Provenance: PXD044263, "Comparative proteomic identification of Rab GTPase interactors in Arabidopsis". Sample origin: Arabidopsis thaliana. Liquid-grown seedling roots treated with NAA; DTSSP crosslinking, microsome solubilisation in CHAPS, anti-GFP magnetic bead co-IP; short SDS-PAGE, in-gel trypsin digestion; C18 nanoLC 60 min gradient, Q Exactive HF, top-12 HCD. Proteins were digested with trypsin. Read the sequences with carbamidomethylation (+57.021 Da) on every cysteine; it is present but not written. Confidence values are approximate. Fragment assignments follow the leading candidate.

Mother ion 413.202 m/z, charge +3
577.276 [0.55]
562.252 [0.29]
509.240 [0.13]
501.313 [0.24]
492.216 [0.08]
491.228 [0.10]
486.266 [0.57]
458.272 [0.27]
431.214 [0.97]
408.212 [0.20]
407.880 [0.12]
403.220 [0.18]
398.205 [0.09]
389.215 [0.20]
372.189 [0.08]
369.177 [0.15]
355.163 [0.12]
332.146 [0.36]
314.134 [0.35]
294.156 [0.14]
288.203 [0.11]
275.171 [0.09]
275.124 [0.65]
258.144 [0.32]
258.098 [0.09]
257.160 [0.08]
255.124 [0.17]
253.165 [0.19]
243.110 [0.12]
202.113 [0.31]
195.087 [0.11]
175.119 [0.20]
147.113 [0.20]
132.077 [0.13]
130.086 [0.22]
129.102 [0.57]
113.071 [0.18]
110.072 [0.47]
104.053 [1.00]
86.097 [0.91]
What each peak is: 147.113 y1 +K, 275.171 y2 +Q, 389.215 y3 +N, 577.276 y5 +GM, 275.124 b2 +HH, 332.146 b3 +G, 431.214 b4 +V, 562.252 b5 +M, 129.102 y1-H2O, 130.086 y1-NH3, 257.160 y2-H2O, 258.144 y2-NH3, 372.189 y3-NH3, 314.134 b3-H2O, 403.220 a4, 195.087 int HG, 243.110 int NQ, 294.156 int HGV, 104.053 immonium M, 110.072 immonium H
Hits:
* HHGVMVGMNQK	almost certain, 99%
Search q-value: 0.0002 | Precursor neutral mass: 1236.584 Da | Order not fixed by the main ion series: G7-M8